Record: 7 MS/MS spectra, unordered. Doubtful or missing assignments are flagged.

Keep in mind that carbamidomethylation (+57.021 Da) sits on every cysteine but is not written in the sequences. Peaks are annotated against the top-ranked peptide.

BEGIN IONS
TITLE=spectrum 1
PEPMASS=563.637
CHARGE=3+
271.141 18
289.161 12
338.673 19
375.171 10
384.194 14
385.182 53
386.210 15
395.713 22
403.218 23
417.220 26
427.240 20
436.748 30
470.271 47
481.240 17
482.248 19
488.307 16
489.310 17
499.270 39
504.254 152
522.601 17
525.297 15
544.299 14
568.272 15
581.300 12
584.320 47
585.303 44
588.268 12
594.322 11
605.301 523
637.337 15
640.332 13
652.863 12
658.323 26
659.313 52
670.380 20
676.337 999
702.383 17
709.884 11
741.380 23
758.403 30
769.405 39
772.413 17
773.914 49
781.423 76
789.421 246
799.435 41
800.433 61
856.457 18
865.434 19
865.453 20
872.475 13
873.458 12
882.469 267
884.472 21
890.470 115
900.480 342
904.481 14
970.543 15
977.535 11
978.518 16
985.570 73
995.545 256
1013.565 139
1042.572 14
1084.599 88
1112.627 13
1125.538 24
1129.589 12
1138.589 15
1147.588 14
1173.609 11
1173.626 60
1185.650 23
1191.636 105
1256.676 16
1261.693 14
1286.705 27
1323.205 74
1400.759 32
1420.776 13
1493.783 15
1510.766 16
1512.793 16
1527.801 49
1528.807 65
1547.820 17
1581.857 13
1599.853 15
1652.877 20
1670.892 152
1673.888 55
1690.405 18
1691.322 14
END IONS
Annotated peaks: 289.161 -> y2 | 417.220 -> y3 | 504.254 -> y4 | 605.301 -> y5 | 676.337 -> y6 | 338.673 -> y6++ | 789.421 -> y7 | 890.470 -> y8 | 1191.636 -> y10 | 652.863 -> y11++ | 709.884 -> y12++ | 773.914 -> y13++ | 271.141 -> b3 | 385.182 -> b4 | 585.303 -> b6 | 799.435 -> b7 | 900.480 -> b8 | 1013.565 -> b9 | 1084.599 -> b10 | 1185.650 -> b11 | 658.323 -> y6-H2O | 659.313 -> y6-NH3 | 386.210 -> y7-H2O++ | 1173.626 -> y10-H2O | 1286.705 -> y11-H2O | 1528.807 -> y13-H2O | 1599.853 -> y14-H2O | 800.433 -> y14-H2O++ | 481.240 -> b5-NH3 | 568.272 -> b6-NH3 | 781.423 -> b7-H2O | 882.469 -> b8-H2O | 995.545 -> b9-H2O | 584.320 -> b11-H2O++ | 985.570 -> a9 | 403.218 -> int. SK(+86.04)T
Candidate peptides: {"AAQNISK(+86.04)TIATSQNR": 0.90}

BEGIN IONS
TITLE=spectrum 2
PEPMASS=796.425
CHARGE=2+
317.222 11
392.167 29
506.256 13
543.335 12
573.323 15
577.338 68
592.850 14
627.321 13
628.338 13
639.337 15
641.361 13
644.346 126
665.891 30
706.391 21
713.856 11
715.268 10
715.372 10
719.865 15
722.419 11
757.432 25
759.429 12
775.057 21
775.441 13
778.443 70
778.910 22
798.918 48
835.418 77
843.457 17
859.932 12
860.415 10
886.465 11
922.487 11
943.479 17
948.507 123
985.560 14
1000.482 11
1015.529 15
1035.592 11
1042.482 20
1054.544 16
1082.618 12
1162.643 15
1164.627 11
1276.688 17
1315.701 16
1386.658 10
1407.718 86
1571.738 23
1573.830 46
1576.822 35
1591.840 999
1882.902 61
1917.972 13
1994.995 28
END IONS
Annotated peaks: 317.222 -> y3 | 577.338 -> y5 | 706.391 -> y6 | 835.418 -> y7 | 948.507 -> y8 | 1162.643 -> y9 | 1276.688 -> y10 | 1407.718 -> y11 | 644.346 -> b5 | 757.432 -> b6 | 886.465 -> b7 | 1015.529 -> b8 | 627.321 -> b5-NH3 | 1591.840 -> precursor
Candidate peptides: {"ALMNK(+86.04)LEEPYLGK": 0.90}

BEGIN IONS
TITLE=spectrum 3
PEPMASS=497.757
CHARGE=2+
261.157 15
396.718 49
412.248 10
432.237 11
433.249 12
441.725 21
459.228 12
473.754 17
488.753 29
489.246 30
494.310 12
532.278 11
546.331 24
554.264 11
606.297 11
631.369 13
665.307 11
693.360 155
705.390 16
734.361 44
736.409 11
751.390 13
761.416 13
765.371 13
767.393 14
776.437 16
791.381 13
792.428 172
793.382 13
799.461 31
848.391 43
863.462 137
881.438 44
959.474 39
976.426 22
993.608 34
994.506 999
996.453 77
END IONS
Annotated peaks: 261.157 -> y2 | 546.331 -> y4 | 693.360 -> y5 | 792.428 -> y6 | 396.718 -> y6++ | 863.462 -> y7 | 432.237 -> y7++ | 734.361 -> b6 | 848.391 -> b7 | 488.753 -> precursor-H2O++ | 489.246 -> precursor-NH3++ | 994.506 -> precursor | 532.278 -> int. AVM(+15.99)K(+86.04)
Candidate peptides: {"MAVM(+15.99)K(+86.04)ANK": 0.80, "another sequence or form": 0.20}

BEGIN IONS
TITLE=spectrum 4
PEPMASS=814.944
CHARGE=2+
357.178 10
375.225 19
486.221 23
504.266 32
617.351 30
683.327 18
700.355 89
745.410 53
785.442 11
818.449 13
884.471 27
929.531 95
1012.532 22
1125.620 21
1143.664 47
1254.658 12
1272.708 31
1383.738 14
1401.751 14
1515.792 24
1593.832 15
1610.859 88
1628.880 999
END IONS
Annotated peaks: 375.225 -> y3 | 504.266 -> y4 | 617.351 -> y5 | 745.410 -> y6 | 929.531 -> y8 | 1143.664 -> y9 | 1272.708 -> y10 | 1401.751 -> y11 | 1515.792 -> y12 | 357.178 -> b3 | 486.221 -> b4 | 700.355 -> b5 | 884.471 -> b7 | 1012.532 -> b8 | 1125.620 -> b9 | 1254.658 -> b10 | 1383.738 -> y11-H2O | 683.327 -> b5-NH3 | 1628.880 -> precursor
Candidate peptides: {"LNEEK(+86.04)IAQLEEVK": 0.90}

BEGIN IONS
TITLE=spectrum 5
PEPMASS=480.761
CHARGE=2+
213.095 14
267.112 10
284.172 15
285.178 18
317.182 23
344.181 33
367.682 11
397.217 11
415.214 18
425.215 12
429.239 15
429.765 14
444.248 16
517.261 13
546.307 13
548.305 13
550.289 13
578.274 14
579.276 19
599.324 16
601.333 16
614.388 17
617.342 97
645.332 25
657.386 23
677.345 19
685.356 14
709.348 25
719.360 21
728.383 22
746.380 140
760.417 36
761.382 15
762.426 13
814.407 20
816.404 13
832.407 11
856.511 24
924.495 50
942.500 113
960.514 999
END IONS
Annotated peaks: 284.172 -> y2 | 546.307 -> y4 | 617.342 -> y5 | 746.380 -> y6 | 344.181 -> b2 | 415.214 -> b3 | 578.274 -> b4 | 677.345 -> b5 | 814.407 -> b6 | 728.383 -> y6-H2O | 550.289 -> a4 | 960.514 -> precursor
Candidate peptides: {"K(+86.04)EAYVHK": 0.90}

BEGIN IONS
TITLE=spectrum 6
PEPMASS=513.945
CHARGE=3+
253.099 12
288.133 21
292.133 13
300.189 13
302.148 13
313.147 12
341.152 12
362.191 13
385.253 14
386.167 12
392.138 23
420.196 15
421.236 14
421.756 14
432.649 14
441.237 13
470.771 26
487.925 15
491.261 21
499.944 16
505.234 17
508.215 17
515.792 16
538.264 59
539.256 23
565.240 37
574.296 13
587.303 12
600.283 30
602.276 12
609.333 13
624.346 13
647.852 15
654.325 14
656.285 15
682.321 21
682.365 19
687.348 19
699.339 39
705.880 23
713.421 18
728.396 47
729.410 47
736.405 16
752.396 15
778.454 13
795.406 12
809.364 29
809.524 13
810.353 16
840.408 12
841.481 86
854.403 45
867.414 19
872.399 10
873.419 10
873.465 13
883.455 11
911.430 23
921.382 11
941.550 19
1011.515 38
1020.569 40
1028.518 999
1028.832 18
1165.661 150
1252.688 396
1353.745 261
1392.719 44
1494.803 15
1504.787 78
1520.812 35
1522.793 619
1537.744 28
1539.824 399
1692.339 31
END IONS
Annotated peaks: 728.396 -> y5 | 841.481 -> y6 | 421.236 -> y6++ | 470.771 -> y7++ | 1165.661 -> y9 | 1252.688 -> y10 | 1353.745 -> y11 | 288.133 -> b2 | 600.283 -> b5 | 699.339 -> b6 | 682.321 -> b6-NH3 | 795.406 -> b7-NH3 | 1539.824 -> precursor
Candidate peptides: {"WTSPQVIK(+86.04)ETHK": 0.55, "WTSPQVIKETHK(+86.04)": 0.35}
The fragments leave the site open.

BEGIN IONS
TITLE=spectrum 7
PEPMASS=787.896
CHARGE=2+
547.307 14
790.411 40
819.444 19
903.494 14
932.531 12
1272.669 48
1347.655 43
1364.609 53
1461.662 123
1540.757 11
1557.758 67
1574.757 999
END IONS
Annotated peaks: 547.307 -> y4 | 790.411 -> y6 | 903.494 -> y7 | 1347.655 -> y11
Candidate peptides: {"VQNQDSLGWDAK(+86.04)K": 0.35, "VQNQDSLGWDAKK(+86.04)": 0.05, "another sequence or form": 0.60}
The fragments leave the site open.

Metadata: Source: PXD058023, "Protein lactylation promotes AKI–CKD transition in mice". The biological material was derived from Mus musculus. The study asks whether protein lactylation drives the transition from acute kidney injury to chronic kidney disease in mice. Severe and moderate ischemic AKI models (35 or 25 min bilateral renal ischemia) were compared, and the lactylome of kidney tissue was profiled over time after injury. Proteins were proteolysed with trypsin. Data acquired on timsTOF Pro. Note that fragments of known charge are reported as if singly charged.